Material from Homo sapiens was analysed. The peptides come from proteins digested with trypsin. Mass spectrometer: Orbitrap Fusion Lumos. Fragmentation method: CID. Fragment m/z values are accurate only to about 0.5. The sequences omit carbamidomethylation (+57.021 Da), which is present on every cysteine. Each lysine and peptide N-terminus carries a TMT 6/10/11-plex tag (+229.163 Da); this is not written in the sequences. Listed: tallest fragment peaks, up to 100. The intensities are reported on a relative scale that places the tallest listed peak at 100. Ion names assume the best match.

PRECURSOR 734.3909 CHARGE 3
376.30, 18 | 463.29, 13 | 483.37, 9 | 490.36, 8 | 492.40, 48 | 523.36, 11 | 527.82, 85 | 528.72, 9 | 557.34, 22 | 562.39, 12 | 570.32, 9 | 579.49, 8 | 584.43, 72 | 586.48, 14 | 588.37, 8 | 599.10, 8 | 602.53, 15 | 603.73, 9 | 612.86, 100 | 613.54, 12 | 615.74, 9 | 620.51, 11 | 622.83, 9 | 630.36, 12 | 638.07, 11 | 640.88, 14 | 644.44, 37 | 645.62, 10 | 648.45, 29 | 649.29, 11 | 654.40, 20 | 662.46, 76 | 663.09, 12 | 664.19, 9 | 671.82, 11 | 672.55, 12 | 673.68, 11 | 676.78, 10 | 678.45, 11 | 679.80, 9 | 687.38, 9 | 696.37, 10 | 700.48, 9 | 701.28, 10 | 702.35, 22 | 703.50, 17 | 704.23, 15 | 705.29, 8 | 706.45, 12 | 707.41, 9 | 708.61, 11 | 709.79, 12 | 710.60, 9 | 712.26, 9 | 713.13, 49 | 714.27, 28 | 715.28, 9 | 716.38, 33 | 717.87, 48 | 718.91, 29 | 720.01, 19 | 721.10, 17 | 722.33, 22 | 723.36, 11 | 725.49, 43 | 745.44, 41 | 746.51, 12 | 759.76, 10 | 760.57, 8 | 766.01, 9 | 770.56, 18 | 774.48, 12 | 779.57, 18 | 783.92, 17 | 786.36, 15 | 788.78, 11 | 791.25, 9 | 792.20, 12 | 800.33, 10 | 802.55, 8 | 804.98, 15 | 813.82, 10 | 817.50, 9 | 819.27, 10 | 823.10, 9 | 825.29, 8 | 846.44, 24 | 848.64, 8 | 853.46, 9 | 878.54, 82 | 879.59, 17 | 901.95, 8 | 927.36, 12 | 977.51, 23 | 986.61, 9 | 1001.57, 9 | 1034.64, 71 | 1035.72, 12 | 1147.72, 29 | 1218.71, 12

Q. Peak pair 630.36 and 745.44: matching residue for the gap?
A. Observed 115.08, residue mass 115.03, matched to aspartate (D).

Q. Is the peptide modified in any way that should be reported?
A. No modification to report.

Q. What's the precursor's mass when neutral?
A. 2200.151 Da. Working: subtract the proton mass 1.00728 from the m/z, then multiply by 3.

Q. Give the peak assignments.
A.
- 492.40: b6²⁺
- 527.82: b7²⁺
- 557.34: y5
- 584.43: b8²⁺
- 612.86: b9²⁺
- 630.36: b3
- 644.44: y6
- 645.62: y6 13C
- 662.46: b10²⁺
- 678.45: y13²⁺
- 745.44: b4
- 746.51: b4 13C
- 779.57: b12²⁺
- 823.10: b13²⁺
- 846.44: b5
- 878.54: y8
- 879.59: y8 13C
- 977.51: y9
- 1034.64: y10
- 1035.72: y10 13C
- 1147.72: y11
- 1218.71: y12

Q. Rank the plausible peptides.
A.
#1 WVDDTHALGVFSSPITAR [confident]

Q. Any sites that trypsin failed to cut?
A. There are none.

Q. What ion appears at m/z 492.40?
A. m/z 492.40 corresponds to b6²⁺, i.e. the first 6 residues (WVDDTH), charge 2+.

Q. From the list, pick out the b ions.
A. b3, b4, b5, b6, b7, b8, b9, b10, b12 and b13.

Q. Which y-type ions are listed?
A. y5, y6, y8, y9, y10, y11, y12 and y13.